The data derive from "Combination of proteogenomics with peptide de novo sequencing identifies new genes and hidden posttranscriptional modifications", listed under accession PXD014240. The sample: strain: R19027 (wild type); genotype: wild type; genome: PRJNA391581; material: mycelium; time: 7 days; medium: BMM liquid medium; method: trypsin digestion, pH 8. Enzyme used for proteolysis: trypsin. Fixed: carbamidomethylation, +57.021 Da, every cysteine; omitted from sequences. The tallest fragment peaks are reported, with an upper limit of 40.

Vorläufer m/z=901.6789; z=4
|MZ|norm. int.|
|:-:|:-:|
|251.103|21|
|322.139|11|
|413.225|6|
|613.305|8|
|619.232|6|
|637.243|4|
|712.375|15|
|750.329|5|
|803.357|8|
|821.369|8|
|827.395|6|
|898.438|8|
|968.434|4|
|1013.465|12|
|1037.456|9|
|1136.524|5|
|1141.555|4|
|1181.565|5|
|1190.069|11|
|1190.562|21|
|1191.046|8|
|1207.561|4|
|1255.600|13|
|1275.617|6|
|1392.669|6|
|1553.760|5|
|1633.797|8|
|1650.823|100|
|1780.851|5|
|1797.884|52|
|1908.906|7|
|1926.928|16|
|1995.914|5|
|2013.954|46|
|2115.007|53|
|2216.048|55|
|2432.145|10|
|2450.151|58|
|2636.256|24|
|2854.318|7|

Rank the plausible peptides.
SYAEGELAFSVAYTTSEFPANLNKDADVAEHTR, probability 0.99

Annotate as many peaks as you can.
y15 at 1650.823 | y22 at 2450.151 | y20 at 2216.048 | y19 at 2115.007 | y16 at 1797.884 | y18 at 2013.954 | y24 at 2636.256 | b2 at 251.103 | y21^2 13C at 1190.562 | y17 at 1926.928 | y6 at 712.375 | y11 at 1255.600 | y9 at 1013.465 | y21^2 at 1190.069 | b3 at 322.139 | y22-H2O at 2432.145 | b10-H2O at 1037.456 | y5 at 613.305 | y8 at 898.438 | y15-NH3 at 1633.797 | b8 at 821.369 | b8-H2O at 803.357 | y17-H2O at 1908.906 | y3 at 413.225 | y7 at 827.395 | b6-H2O at 619.232 | b11-H2O at 1136.524 | y14 at 1553.760 | y16-NH3 at 1780.851 | b7 at 750.329 | b9 at 968.434 | b12-H2O at 1207.561 | y10 at 1141.555 | b6 at 637.243

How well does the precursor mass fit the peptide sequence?
theoretical_mz=901.6773; error=+1.8 ppm.

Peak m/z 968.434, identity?
The peak at m/z 968.434 is b9: the first 9 residues (SYAEGELAF), charge 1+.